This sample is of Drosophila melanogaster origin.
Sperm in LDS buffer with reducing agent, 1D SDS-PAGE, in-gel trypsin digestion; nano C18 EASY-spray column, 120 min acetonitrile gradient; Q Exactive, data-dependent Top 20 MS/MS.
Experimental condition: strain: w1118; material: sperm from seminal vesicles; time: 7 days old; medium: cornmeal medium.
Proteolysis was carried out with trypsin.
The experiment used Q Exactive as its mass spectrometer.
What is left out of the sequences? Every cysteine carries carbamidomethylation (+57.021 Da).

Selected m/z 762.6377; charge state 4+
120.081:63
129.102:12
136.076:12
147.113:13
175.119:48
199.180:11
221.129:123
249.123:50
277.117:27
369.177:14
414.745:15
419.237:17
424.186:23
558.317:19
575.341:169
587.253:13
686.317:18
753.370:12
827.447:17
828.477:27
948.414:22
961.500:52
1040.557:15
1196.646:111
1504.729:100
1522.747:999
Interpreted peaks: y1+ +K at 147.113 | y7+ at 828.477 | y7++ at 414.745 | y11+ at 1196.646 | b2+ +TF at 249.123 | y1-H2O+ at 129.102 | a2+ at 221.129 | internal-PGVD at 369.177 | imm. F at 120.081
Interpretation: TFEESSPETHIFFVLSPGVDPLKDVEK
Match probability: 0.60
Probable second peptide in the scan: EFFYVFDPFRR, 2+, precursor 761.87. Ions: y1+ at 175.119 | b2+ at 277.117 | b3+ at 424.186 | y4+ at 575.341 | b4+ at 587.253 | b5+ at 686.317 | b7+ at 948.414